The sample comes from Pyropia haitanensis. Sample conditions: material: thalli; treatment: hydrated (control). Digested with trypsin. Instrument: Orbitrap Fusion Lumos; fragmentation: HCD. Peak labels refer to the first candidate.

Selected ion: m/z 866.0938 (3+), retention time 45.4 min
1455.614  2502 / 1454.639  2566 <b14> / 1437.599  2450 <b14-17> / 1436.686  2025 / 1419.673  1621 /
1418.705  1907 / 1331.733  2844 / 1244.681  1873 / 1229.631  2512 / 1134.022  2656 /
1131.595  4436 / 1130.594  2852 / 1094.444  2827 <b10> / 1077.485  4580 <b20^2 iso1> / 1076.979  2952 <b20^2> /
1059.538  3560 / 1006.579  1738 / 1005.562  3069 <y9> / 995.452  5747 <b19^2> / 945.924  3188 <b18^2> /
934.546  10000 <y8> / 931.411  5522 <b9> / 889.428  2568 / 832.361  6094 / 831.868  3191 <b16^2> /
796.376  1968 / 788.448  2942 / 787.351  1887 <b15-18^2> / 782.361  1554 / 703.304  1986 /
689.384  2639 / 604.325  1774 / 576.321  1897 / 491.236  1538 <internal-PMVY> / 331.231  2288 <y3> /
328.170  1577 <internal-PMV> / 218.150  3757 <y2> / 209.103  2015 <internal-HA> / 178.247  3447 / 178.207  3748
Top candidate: KGDGTEDEVYTASTHAPMVYLLAK
ID confidence: high, 90%
Other candidates: none
Modifications: none
Chemical formula: C114H178N28O39S
Theoretical neutral mass: 2595.2527 Da
Error: +2.7 ppm
Matched intensity: 49%
Bond coverage: 10 of 23